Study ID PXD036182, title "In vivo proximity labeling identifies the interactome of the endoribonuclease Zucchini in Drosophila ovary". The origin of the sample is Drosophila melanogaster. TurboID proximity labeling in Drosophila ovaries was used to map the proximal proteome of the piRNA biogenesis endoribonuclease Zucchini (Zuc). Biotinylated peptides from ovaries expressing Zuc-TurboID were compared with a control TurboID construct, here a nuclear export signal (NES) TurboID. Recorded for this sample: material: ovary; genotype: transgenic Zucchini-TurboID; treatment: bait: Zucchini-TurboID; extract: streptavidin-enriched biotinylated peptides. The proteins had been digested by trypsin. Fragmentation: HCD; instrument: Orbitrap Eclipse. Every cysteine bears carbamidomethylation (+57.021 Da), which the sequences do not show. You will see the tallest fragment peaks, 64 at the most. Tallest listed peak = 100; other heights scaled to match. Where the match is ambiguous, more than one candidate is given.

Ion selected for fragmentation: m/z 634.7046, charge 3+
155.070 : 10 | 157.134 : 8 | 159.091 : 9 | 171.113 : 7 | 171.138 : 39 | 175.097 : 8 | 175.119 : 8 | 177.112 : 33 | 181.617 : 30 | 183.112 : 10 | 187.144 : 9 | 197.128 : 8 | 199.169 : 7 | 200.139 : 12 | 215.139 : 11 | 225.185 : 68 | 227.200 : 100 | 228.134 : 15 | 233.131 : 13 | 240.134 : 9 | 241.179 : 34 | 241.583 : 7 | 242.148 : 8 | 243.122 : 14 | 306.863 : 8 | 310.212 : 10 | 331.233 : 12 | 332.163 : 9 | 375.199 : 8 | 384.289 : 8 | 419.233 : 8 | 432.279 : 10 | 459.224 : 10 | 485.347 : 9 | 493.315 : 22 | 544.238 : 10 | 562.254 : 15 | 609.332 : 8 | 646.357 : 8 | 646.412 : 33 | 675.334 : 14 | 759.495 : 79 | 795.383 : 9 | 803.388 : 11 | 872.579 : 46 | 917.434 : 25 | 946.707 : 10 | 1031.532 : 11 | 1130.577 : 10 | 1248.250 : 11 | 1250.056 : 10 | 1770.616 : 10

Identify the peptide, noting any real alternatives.
MLSTEIQNLILTITLAK
Confidence: highly likely, 85%
Also possible: M(ox)LATEIQNLILTITLAK (less likely, 5%)
The fragments do not clearly separate these candidates.

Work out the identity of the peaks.
200.139: y2-18, 331.233: y3, 332.163: b3, 432.279: y4, 544.238: b5-18, 562.254: b5, 646.412: y6, 675.334: b6, 759.495: y7, 803.388: b7, 872.579: y8, 917.434: b8

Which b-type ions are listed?
b3, b5, b6, b7 and b8.

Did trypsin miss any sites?
Zero missed sites.

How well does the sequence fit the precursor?
With a calculated m/z of 634.7042, the error comes to +0.6 ppm.

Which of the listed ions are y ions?
y3, y4, y6, y7 and y8.